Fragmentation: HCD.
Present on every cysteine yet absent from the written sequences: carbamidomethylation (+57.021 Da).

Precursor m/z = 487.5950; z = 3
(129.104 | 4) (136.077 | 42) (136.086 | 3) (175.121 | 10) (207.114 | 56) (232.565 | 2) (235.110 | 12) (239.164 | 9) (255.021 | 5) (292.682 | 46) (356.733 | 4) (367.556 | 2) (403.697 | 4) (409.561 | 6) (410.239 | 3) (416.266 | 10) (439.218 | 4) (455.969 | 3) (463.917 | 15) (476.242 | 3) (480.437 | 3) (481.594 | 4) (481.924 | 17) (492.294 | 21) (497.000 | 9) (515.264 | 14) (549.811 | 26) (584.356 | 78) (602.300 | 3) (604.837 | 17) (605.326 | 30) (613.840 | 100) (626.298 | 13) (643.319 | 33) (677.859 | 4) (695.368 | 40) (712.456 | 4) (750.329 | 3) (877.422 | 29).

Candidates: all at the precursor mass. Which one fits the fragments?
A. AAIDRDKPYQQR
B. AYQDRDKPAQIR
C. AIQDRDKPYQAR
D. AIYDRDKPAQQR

B: AYQDRDKPAQIR. Count the b and y ions that match: 2 for A, 13 for B, 2 for C and 2 for D.

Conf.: 99%
Marked peaks:
175.121 → y1
416.266 → y3
584.356 → y5
292.682 → y5²⁺
712.456 → y6
356.733 → y6²⁺
492.294 → y8²⁺
549.811 → y9²⁺
613.840 → y10²⁺
409.561 → y10³⁺
695.368 → y11²⁺
463.917 → y11³⁺
235.110 → b2
877.422 → b7
439.218 → b7²⁺
604.837 → y10-H2O²⁺
605.326 → y10-NH3²⁺
207.114 → a2
481.594 → p-H2O³⁺
481.924 → p-NH3³⁺
515.264 → internal DRDK
136.077 → immonium Y